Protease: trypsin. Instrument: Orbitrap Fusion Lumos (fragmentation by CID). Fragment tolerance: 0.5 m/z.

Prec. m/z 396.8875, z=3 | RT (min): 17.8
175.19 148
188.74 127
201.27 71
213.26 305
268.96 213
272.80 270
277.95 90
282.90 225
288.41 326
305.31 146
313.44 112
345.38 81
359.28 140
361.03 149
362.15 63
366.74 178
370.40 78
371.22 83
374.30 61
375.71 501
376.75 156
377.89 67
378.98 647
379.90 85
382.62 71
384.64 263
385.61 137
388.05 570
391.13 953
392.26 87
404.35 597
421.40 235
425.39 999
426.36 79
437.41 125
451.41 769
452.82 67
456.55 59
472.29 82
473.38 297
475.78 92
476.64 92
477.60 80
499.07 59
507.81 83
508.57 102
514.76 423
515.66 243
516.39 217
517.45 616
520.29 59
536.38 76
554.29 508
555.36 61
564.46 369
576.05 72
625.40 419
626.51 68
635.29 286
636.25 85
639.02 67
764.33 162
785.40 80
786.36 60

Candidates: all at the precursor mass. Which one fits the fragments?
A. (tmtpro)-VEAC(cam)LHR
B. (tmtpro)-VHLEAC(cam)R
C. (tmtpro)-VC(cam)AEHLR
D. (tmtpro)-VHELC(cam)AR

Selected: C, (tmtpro)-VC(cam)AEHLR. Per candidate, the matched b and y ions number 7 for A, 5 for B, 15 for C and 6 for D.

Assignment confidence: secure, 99%
Labelled peaks: 425.39: y3, 391.13: precursor-18(3+), 451.41: b5(2+), 404.35: b1, 554.29: y4, 625.40: y5, 564.46: b2, 288.41: y2, 213.26: y3(2+), 635.29: b3, 764.33: b4, 175.19: y1, 313.44: y5(2+), 277.95: y4(2+), 636.25: b3 M+1, 507.81: b6(2+), 785.40: y6, 426.36: y3 M+1, 626.51: y5 M+1, 555.36: y4 M+1